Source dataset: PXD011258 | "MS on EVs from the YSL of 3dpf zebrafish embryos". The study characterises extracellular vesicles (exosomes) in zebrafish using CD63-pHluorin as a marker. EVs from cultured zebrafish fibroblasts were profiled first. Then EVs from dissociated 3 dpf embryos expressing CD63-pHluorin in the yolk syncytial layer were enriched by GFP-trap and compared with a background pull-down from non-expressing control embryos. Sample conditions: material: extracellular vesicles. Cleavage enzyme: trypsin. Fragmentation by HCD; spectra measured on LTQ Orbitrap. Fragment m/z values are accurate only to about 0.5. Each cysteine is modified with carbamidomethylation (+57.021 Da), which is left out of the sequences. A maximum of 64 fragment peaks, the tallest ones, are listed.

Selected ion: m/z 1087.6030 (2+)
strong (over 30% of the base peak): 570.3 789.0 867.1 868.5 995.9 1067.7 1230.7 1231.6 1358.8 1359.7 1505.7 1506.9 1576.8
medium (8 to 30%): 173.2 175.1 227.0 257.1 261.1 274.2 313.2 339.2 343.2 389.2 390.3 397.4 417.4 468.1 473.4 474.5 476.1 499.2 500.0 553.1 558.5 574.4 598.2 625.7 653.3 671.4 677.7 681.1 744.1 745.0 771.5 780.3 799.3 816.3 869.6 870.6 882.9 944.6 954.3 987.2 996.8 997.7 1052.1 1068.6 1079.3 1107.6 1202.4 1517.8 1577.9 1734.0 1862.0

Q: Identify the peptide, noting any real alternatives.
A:
1. ALQEGVAFQYAKPLLAAEVR, 99%

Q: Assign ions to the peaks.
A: 175.1 = y1, 257.1 = y2-NH3, 274.2 = y2, 313.2 = b3, 499.2 = b5, 570.3 = a6, 771.5 = y7, 789.0 = y14^2, 799.3 = b8-NH3, 816.3 = b8, 867.1 = y16^2, 868.5 = y8, 869.6 = y8+i, 944.6 = b9, 995.9 = y18^2, 1052.1 = y19^2, 1067.7 = y10, 1068.6 = y10+i, 1107.6 = b10, 1230.7 = y11, 1231.6 = y11+i, 1358.8 = y12, 1359.7 = y12+i, 1505.7 = y13, 1506.9 = y13+i, 1576.8 = y14, 1577.9 = y14+i, 1862.0 = y17